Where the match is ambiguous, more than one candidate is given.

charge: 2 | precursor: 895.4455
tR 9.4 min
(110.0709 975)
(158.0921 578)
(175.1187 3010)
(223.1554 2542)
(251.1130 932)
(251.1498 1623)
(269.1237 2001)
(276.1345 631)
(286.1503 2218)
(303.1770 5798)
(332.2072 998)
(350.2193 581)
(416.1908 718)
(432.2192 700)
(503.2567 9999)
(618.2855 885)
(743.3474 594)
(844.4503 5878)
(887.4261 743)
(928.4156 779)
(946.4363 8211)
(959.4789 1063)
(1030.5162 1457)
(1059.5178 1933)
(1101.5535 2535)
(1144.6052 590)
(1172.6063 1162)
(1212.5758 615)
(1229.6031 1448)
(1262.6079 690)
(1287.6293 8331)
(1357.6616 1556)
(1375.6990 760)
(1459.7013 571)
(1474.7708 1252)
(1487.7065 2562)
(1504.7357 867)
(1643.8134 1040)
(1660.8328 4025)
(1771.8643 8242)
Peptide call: ERFQQAADLIDAEQR - 99%
Modified residues: none
Mass error: +0.5 ppm
Share of listed intensity explained: 78%
Cleavages seen: 14 of 14
Precursor neutral mass: 1788.876 Da
Order taken from the database: none
Peak annotations: 175.1187 [y1], 303.1770 [y2], 432.2192 [y3], 503.2567 [y4], 618.2855 [y5], 844.4503 [y7], 959.4789 [y8], 1030.5162 [y9], 1101.5535 [y10], 1229.6031 [y11], 1357.6616 [y12], 1504.7357 [y13], 1660.8328 [y14], 286.1503 [b2], 946.4363 [b8], 1059.5178 [b9], 1172.6063 [b10], 1287.6293 [b11], 1487.7065 [b13], 158.0921 [y1-NH3], 1212.5758 [y11-NH3], 1643.8134 [y14-NH3], 269.1237 [b2-NH3], 416.1908 [b3-NH3], 743.3474 [b6-NH3], 928.4156 [b8-H2O], 1144.6052 [a10], 276.1345 [internal FQ]

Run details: Digestion: trypsin. The experiment used Orbitrap Fusion Lumos as its mass spectrometer.